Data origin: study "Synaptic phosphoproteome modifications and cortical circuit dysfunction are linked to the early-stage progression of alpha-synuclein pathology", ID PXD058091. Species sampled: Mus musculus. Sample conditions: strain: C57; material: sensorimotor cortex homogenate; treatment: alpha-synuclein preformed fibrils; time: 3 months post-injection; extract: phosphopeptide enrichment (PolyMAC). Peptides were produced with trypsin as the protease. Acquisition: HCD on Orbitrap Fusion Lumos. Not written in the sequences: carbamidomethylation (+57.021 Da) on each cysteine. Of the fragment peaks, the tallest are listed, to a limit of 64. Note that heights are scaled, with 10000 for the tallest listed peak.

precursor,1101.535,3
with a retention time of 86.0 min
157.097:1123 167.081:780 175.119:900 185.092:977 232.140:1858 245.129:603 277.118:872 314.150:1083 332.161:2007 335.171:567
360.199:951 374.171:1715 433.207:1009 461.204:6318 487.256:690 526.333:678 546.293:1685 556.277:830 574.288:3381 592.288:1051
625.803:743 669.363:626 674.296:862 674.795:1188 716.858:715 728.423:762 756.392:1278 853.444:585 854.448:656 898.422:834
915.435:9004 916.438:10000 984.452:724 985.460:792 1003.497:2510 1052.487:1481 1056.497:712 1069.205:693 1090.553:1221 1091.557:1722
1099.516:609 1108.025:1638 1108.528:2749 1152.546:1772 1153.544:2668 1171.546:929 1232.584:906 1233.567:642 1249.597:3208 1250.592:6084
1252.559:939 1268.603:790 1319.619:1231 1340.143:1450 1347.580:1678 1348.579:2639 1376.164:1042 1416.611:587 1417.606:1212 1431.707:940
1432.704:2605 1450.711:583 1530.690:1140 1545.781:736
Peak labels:
175.119: y1+ +R
232.140: y2+ +G
433.207: y7++
1108.025: y19++
526.333: b5+
1003.497: b18++
1099.516: y19-NH3++
1340.143: y24-H3PO4++
916.438: b17-H2O++
1108.528: y19++ 13C
Putative peptide: KVQVAPLQGS[Phospho]PPLSHDDRGFEVIEEFDGR 0.60; or none of these 0.40
Neutral mass: 3301.583 Da